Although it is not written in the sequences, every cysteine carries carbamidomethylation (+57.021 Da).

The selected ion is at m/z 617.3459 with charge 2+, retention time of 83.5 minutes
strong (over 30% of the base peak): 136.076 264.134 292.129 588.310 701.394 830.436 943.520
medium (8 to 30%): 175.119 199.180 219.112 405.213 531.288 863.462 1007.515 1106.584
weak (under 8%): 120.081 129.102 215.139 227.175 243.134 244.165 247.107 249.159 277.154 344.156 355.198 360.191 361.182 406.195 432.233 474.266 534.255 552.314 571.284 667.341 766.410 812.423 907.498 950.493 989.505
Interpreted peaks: 175.119 = y1; 552.314 = y4; 667.341 = y5; 766.410 = y6; 863.462 = y7; 432.233 = y7 2+; 950.493 = y8; 1007.515 = y9; 227.175 = b2; 989.505 = y9-H2O; 199.180 = a2; 355.198 = internal IGSP; 136.076 = Y immonium
Candidate: LIGSPVDLTYR
P(correct): 0.99
Elemental formula: C56H92N14O17
Share of listed intensity explained: 21%
Neutral mass: 1232.677 Da
Residues whose order the peaks leave open: L8-Y10

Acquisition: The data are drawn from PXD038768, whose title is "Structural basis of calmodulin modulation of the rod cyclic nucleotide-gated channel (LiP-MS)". The biological source of the sample is Bos taurus. Recorded for this sample: material: rod outer segment membranes. Digest: trypsin. MS/MS on Orbitrap Exploris 480, fragmentation by HCD.